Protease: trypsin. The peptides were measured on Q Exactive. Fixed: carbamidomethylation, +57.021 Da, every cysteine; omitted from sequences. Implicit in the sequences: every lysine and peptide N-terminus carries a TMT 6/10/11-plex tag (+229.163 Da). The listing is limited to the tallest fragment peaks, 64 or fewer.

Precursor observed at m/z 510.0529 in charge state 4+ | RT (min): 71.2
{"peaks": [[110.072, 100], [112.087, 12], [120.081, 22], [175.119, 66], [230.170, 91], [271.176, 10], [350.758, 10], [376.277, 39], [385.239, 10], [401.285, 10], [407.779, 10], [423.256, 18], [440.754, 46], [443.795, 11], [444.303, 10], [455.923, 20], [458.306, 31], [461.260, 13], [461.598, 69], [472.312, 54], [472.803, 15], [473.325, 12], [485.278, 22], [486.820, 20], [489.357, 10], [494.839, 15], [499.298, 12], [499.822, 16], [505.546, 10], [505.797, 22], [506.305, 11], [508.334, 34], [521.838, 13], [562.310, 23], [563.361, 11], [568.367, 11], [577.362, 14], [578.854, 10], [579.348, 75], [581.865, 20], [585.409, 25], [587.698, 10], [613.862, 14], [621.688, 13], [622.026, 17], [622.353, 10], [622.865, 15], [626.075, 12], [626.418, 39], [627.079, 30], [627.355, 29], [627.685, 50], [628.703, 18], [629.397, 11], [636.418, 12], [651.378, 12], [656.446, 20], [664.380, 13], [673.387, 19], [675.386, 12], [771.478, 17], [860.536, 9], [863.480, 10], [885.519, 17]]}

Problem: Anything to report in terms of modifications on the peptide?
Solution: No modifications to list.

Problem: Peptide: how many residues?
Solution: 13 residues in total.

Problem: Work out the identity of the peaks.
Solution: y1 +R (175.119) | y7++ (440.754) | b2++ +IK (350.758) | b3++ +N (407.779) | b4++ +E (472.312) | b5++ +V (521.838) | b6++ +D (579.348) | b7++ +S (622.865) | b8++ +T (673.387) | b12+++ (621.688) | y3-NH3 (461.260) | y4-NH3 (562.310) | y5-NH3 (675.386) | y7-NH3 (863.480) | b7-H2O++ (613.862) | b8-H2O++ (664.380) | precursor-H2O++++ (505.546) | precursor-NH3++++ (505.797) | imm. R-NH3 (112.087) | imm. F (120.081) | cleaved tag (230.170) | b12+++ isotope (622.026)

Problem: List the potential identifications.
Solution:
* IKNEVDSTLTFRR [0.99]

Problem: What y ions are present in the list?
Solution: y1 and y7.